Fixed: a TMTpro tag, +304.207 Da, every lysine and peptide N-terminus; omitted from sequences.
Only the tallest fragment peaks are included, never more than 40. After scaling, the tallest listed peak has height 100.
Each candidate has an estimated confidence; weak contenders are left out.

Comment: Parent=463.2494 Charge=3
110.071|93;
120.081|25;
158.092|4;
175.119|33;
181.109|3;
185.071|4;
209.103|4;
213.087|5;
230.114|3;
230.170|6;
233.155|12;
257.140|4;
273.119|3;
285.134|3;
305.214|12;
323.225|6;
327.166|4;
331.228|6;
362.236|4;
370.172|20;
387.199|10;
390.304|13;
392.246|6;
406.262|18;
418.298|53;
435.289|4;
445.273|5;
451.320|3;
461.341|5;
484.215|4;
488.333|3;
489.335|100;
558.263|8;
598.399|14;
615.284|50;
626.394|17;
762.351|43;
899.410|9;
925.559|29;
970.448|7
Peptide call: IAHFGGNPDR (90%)
Matched intensity: 83%
Bonds covered: 7 of 9
Measured neutral mass: 1386.726 Da
Order not shown by the fragments: G6-N7, P8-D9
Ions assigned:
y1 175.119
y3 387.199
y5 558.263
y6 615.284
y7 762.351
y8 899.410
y9 970.448
b1 418.298
b2 489.335
b3 626.394
y1-NH3 158.092
y2-NH3 273.119
y3-NH3 370.172
y4-NH3 484.215
a1 390.304
a2 461.341
a3 598.399
int. AH-CO 181.109
int. AH 209.103
int. PD 213.087
int. HF-CO 257.140
int. HF 285.134
immonium H 110.071
immonium F 120.081
whole tag 305.214

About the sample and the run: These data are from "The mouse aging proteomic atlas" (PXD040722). Taxonomy: Mus musculus. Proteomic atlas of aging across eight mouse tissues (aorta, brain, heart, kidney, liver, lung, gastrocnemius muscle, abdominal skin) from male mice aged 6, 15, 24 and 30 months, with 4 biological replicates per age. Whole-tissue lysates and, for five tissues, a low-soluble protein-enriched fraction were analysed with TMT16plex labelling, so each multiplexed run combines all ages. Conditions of this sample: strain: C57BL/6J; genotype: wild type; mixed in run: ages 6, 15, 24 and 30 months. Proteins were proteolysed with trypsin. Mass spectrometer: Orbitrap Fusion Lumos.